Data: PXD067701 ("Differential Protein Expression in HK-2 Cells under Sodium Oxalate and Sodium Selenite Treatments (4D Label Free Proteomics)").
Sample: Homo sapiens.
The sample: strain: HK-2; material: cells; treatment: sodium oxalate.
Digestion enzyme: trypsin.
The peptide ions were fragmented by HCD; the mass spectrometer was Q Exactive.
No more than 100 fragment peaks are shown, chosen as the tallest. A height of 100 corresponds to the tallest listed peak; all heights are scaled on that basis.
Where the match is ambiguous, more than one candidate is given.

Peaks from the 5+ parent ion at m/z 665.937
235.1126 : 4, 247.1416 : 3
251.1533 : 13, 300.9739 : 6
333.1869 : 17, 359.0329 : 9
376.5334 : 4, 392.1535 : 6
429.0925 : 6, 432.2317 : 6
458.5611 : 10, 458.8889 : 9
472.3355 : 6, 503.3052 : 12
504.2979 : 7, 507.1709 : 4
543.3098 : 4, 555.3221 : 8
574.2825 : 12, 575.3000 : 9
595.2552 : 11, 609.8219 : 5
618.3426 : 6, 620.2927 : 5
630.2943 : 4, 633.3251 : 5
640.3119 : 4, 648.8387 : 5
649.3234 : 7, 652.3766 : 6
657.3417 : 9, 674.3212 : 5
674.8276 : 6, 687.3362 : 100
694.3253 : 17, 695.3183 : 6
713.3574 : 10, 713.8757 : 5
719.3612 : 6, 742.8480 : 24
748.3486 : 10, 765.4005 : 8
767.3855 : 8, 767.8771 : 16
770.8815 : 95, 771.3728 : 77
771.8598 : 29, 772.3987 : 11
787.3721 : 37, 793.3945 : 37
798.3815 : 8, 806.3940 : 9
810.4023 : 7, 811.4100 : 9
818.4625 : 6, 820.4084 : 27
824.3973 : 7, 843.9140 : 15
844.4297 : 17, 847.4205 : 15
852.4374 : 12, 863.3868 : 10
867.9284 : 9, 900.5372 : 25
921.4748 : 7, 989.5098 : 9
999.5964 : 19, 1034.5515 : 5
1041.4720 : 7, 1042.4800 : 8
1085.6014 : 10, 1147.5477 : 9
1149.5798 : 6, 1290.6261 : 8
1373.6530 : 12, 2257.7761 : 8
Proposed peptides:
1. HLNDDVVKIDFEDVIAEPEGTHSFDGIWK	99%
Mods: none | Theoretical neutral mass: 3324.5939 Da | Protein: Caveolin-1 (CAV1, Q03135) | Position in protein: 58-86 | Protein's organism: Homo sapiens | Precursor neutral mass: 3324.649 Da | Stretches of unproven order: H1-L2, N3-D5, A16-E17, P18-E19, G20-T21, F24-D25, G26-I27, W28-K29
Annotated peaks: 251.1533 [b2], 333.1869 [y2], 458.5611 [y12^3+], 503.3052 [y4], 574.2825 [y10^2+], 575.3000 [b10^2+], 595.2552 [b5], 630.2943 [y11-NH3^2+], 640.3119 [b11-NH3^2+], 648.8387 [b11^2+], 687.3362 [y12^2+], 694.3253 [b6], 713.3574 [b12^2+], 742.8480 [y13-H2O^2+], 765.4005 [y6], 770.8815 [b13^2+], 787.3721 [y14^2+], 793.3945 [b7], 811.4100 [b14-H2O^2+], 820.4084 [b14^2+], 843.9140 [y15^2+], 852.4374 [y7], 867.9284 [b15-H2O^2+], 921.4748 [b8], 989.5098 [y8], 1034.5515 [b9], 1147.5477 [y10], 1149.5798 [b10], 1373.6530 [y12]